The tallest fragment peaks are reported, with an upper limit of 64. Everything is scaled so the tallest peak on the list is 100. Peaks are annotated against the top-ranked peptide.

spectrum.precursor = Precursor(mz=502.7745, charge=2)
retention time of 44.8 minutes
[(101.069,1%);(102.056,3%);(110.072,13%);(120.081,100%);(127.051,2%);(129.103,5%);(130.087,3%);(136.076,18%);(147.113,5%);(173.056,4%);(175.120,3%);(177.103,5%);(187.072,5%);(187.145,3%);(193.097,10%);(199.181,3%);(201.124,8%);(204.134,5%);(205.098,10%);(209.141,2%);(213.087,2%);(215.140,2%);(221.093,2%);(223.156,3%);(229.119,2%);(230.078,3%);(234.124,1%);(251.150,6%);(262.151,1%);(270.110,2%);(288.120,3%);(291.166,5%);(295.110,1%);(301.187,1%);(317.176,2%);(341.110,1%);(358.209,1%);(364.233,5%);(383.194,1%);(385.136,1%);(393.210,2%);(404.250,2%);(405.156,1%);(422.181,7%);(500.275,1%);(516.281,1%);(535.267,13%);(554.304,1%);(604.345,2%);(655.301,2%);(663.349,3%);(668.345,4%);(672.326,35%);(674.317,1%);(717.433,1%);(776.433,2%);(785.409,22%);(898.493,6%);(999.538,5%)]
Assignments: {"y1 +K": 147.113, "y2 +G": 204.134, "y3 +P": 301.187, "y4 +G": 358.209, "y6 +SA": 516.281, "y7 +F": 663.349, "y8 +L": 776.433, "b2 +DI": 229.119, "y1-H2O": 129.103, "y1-NH3": 130.087, "a2": 201.124, "immonium F": 120.081}
Matches: {"DILFSAGPGK": "99%"}
Modifications: none
Bonds covered: 7 of 9
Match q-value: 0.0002
Order taken from the database: D1-I2, S5-A6
Probable co-eluting peptide: FGDGETLLHIC(cam)SR (3+, m/z 502.25): y1 175.120, b2 205.098, y2 262.151, y3 422.181, y4 535.267, y5 672.326, y6 785.409, y7 898.493, y8 999.538

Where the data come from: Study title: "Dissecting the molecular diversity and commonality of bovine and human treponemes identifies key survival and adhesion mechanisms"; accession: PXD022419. Sample details: organism: Treponema pedis; material: cell pellet. Digestion enzyme: trypsin. The instrument used was Q Exactive.